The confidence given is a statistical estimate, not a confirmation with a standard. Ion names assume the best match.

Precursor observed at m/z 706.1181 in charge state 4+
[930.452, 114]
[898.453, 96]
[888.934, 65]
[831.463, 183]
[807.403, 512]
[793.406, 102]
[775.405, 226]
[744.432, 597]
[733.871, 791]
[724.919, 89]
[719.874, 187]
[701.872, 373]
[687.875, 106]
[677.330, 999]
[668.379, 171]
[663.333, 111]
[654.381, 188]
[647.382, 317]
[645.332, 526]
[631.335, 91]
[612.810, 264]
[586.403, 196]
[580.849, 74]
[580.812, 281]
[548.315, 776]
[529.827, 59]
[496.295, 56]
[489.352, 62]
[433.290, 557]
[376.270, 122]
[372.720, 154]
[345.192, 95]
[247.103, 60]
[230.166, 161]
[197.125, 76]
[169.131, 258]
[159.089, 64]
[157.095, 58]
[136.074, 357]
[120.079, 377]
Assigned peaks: 376.270 y1, 433.290 y2, 548.315 y3, 647.382 y4, 744.432 y5, 372.720 y5^2+, 831.463 y6, 345.192 b1, 612.810 b6^2+, 677.330 b7^2+, 733.871 b8^2+, 807.403 b9^2+, 888.934 b10^2+, 930.452 b11-H2O^2+, 169.131 internal PV-CO, 197.125 internal PV, 120.079 imm F, 136.074 imm Y, 230.166 cleaved tag
Rank 1: [+229.1629]-DK[+229.1629]PM[+15.9949]YDEIFYTLSPVDGK[+229.1629]
Reliability: 0.99
Mods: a TMT 6/10/11-plex tag on the N-terminus, a TMT 6/10/11-plex tag on K2, oxidation on M4 and a TMT 6/10/11-plex tag on K18; Formula: C121[13C]12H204N23[15N]3O38S; Bonds covered: 12 of 17; Protein: EH domain-containing protein 3 (Ehd3, Q9QXY6); Species: Mus musculus; Order taken from the database: K2-D6, T11-L12

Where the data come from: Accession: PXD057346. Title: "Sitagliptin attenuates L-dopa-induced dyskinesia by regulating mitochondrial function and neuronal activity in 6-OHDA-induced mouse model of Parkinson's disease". Taxon: Mus musculus. The sample: run type: fraction series; material: striatum; mixed conditions: vehicle + L-dopa and sitagliptin + L-dopa; fraction: fraction 03. Digestion of the proteins employed trypsin. Spectra were acquired by HCD fragmentation; the instrument was Orbitrap Exploris 240.